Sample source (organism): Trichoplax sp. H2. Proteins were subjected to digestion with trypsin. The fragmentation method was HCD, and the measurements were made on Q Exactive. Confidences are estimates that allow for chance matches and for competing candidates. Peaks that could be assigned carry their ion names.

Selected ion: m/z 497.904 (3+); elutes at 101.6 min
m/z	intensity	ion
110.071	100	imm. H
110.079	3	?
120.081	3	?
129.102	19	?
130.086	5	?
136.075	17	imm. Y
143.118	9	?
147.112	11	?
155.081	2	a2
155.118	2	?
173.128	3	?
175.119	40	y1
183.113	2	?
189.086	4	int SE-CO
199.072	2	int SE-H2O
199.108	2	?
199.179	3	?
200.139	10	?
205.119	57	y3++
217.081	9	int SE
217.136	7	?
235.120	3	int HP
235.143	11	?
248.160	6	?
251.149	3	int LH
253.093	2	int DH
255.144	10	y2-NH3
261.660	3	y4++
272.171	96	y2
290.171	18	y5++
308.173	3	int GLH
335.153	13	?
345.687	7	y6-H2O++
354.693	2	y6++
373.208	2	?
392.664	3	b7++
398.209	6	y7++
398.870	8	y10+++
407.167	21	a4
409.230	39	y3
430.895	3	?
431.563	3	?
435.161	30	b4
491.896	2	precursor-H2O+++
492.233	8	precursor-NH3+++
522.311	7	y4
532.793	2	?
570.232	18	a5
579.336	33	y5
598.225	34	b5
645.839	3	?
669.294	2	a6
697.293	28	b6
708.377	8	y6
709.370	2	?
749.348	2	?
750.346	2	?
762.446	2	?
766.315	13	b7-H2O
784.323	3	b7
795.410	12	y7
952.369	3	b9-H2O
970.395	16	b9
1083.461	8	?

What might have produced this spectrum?
(-17.03)-QADHYVSEGLHPR - 0.99